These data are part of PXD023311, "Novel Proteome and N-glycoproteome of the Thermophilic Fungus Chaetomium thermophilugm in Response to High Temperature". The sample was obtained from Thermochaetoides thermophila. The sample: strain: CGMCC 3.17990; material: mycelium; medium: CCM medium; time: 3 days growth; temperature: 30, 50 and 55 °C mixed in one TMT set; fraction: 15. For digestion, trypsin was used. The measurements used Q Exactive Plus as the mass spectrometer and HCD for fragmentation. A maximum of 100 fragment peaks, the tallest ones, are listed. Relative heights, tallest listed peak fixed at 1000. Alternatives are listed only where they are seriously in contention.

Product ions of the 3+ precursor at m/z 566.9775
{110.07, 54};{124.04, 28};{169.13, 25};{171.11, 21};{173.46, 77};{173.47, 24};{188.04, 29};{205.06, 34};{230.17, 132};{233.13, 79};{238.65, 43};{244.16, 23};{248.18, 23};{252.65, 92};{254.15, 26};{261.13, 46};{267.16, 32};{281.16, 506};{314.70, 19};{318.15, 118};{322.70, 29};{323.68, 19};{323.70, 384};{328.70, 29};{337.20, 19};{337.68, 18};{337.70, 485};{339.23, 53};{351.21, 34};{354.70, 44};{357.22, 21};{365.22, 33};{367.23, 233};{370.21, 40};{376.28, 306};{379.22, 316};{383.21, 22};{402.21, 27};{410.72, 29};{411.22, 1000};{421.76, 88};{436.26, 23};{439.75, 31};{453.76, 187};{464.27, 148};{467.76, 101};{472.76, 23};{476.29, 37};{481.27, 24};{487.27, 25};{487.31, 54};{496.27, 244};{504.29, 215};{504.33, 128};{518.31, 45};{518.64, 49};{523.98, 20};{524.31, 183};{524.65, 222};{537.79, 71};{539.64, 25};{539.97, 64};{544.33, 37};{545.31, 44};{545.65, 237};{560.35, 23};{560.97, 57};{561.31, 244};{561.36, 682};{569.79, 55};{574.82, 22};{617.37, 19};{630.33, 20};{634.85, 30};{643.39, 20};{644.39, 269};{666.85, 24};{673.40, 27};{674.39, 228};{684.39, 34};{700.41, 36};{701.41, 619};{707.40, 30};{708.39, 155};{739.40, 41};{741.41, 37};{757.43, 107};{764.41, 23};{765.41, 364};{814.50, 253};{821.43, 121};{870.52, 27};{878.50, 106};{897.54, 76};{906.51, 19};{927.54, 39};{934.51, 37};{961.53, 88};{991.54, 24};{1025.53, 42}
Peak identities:
| m/z | ion |
|---|---|
| 376.28 | y1 +K(+229.16) |
| 504.33 | y2 +Q |
| 561.36 | y3 +G |
| 708.39 | y4 +M(+15.99) |
| 354.70 | y4^2+ |
| 765.41 | y5 +G |
| 383.21 | y5^2+ |
| 878.50 | y6 +I |
| 439.75 | y6^2+ |
| 1025.53 | y7 +M(+15.99) |
| 666.85 | y10^2+ +HGI |
| 367.23 | b1 +(+229.16)-H |
| 504.29 | b2 +H |
| 252.65 | b2^2+ |
| 561.31 | b3 +G |
| 281.16 | b3^2+ |
| 674.39 | b4 +I |
| 337.70 | b4^2+ |
| 821.43 | b5 +M(+15.99) |
| 411.22 | b5^2+ |
| 934.51 | b6 +I |
| 467.76 | b6^2+ |
| 991.54 | b7 +G |
| 496.27 | b7^2+ |
| 569.79 | b8^2+ +M(+15.99) |
| 487.31 | y2-17 |
| 244.16 | y2-17^2+ |
| 544.33 | y3-17 |
| 644.39 | y4-64 |
| 322.70 | y4-64^2+ |
| 701.41 | y5-64 |
| 351.21 | y5-64^2+ |
| 814.50 | y6-64 |
| 961.53 | y7-64 |
| 634.85 | y10-64^2+ |
| 328.70 | b4-18^2+ |
| 757.43 | b5-64 |
| 402.21 | b5-18^2+ |
| 870.52 | b6-64 |
| 927.54 | b7-64 |
| 487.27 | b7-18^2+ |
| 339.23 | a1 |
| 476.29 | a2 |
| 906.51 | a6 |
| 545.65 | parent-64^3+ |
| 560.97 | parent-18^3+ |
| 171.11 | internal-GI |
| 205.06 | internal-GM(+15.99) |
| 233.13 | internal-IM(+15.99)-28 |
| 261.13 | internal-IM(+15.99) |
| 318.15 | internal-GIM(+15.99) |
| 110.07 | imm H |
| 230.17 | cleaved tag |
Hits: {"(+229.16)-HHGIM(+15.99)IGM(+15.99)GQK(+229.16)": 0.99}
Modified residues: a TMT 6/10/11-plex tag on the N-terminus, oxidation on M5, oxidation on M8 and a TMT 6/10/11-plex tag on K11 | Chemical formula: C67[13C]8H125N19[15N]2O19S2 | Monoisotopic mass: 1697.9111 Da | Species: Chaetomium thermophilum | Neutral mass: 1697.911 Da | Order not shown by the fragments: none